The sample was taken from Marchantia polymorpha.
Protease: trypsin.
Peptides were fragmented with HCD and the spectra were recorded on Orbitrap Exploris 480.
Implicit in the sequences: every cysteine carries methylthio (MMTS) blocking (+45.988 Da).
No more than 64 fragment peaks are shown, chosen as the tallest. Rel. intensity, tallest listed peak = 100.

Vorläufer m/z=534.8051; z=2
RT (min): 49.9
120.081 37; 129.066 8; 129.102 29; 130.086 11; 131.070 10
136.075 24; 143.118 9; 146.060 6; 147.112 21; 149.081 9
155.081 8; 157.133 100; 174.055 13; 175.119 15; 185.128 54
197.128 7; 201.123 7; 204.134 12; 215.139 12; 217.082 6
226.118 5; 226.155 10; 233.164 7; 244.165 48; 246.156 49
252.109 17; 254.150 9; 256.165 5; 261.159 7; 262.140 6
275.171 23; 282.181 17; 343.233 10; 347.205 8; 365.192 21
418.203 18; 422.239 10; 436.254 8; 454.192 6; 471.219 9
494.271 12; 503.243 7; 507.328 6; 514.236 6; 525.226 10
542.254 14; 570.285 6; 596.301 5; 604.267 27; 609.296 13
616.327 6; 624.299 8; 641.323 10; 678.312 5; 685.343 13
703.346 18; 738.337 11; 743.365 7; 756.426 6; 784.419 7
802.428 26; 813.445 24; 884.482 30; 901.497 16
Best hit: ALAGAENVVPK
How sure: confident, 99%
Chemical formula: C47H81N13O15
Monoisotopic mass: 1067.5975 Da
Error: -1.7 ppm
Share of listed intensity explained: 37%
Cleavages seen: 6 of 10
Measured neutral mass: 1067.596 Da
Fragment matches:
- 147.112: y1
- 244.165: y2
- 343.233: y3
- 756.426: y7
- 813.445: y8
- 884.482: y9
- 185.128: b2
- 256.165: b3
- 129.102: y1-H2O
- 130.086: y1-NH3
- 226.155: y2-H2O
- 609.296: b7-H2O
- 157.133: a2